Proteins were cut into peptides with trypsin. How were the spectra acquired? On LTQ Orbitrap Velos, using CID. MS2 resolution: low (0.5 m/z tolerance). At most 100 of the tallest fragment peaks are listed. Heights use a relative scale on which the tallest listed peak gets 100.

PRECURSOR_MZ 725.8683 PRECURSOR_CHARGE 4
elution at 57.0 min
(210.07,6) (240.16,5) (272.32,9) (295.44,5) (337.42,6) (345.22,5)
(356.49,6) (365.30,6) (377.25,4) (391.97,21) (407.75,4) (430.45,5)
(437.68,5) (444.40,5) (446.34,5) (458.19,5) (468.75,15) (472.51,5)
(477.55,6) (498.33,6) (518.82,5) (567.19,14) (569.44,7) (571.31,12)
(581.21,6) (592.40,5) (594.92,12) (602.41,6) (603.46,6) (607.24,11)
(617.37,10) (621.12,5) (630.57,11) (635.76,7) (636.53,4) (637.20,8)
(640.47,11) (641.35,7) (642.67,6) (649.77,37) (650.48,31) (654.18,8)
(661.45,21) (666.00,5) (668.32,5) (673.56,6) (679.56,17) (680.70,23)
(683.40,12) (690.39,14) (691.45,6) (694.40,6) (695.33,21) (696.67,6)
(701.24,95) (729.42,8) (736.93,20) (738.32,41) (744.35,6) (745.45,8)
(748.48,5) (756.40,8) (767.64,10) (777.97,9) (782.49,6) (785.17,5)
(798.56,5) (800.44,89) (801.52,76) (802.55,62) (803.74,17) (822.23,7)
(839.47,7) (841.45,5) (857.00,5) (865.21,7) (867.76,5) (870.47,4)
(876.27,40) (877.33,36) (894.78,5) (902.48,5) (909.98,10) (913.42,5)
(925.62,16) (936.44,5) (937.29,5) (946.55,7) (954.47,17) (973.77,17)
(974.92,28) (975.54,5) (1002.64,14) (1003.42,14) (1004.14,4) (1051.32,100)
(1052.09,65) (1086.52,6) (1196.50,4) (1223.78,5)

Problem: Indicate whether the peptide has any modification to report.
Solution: Yes - carbamidomethylation on C25.

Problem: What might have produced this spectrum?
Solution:
1. SREVVGTAPGPVFMDSENLVQVRPC[Carbamidomethyl]R, probability 0.99

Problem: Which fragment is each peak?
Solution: a3 (345.22), y15^3 (617.37), b13-18^2 (640.47), b13^2 or y16^3 (649.77), y11^2 (679.56), y18^3 (701.24), b7 (729.42), y12^2 (736.93), b8 (800.44), y14^2 (876.27), y15^2 (925.62), b10-18 (936.44), b10 (954.47), y16^2 (973.77), y17^2 (1002.64), y18^2 (1051.32), y19^2 (1086.52)

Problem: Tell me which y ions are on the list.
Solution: y11, y12, y14, y15, y16, y17, y18 and y19.

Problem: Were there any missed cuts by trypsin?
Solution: 1 missed, following R2.

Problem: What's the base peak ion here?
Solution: Assignment for m/z 1051.32: y18^2, i.e. the last 18 residues (PGPVFMDSENLVQVRPCR), charge 2+.